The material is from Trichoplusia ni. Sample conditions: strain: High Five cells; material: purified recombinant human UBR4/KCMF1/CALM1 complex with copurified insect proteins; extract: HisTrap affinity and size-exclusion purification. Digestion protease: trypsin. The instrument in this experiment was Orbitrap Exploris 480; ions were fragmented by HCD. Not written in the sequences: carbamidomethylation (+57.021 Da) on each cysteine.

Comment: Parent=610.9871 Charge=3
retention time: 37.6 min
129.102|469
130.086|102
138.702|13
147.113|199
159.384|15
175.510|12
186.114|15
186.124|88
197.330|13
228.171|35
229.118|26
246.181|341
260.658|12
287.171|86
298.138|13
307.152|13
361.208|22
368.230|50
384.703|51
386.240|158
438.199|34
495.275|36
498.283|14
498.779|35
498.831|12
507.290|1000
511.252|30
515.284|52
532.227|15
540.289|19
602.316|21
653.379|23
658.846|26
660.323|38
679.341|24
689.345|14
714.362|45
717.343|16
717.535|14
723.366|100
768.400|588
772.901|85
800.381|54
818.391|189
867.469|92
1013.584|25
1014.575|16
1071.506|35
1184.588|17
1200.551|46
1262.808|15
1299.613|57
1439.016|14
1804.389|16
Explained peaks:
129.102: y1-H2O
130.086: y1-NH3
147.113: y1
186.124: internal-GK
228.171: y2-H2O
229.118: internal-VE
246.181: y2
287.171: b3
361.208: y3
368.230: b4-H2O
386.240: b4
498.283: y9-H2O(2+)
498.779: y9-NH3(2+)
507.290: y9(2+)
515.284: b5
540.289: internal-PRTNA
602.316: b6
658.846: y12(2+)
679.341: b13(2+)
714.362: y13-H2O(2+)
723.366: y13(2+)
772.901: y14(2+)
800.381: b8-H2O
818.391: b8
1013.584: y9
Ranking:
1) TGKVESTDPRTNALDVK	firm
Modified residues: none; Molecular formula: C76H131N23O29; Calculated mass: 1829.9483 Da; Matched intensity: 72%; Cleavages seen: 9 of 16; Source protein: Protein 4.1 homolog isoform X1 (LOC113494423, A0A7E5VJS5); Residues: 1270-1286; Order not shown by the fragments: T1-K3, T7-D8, P9-A13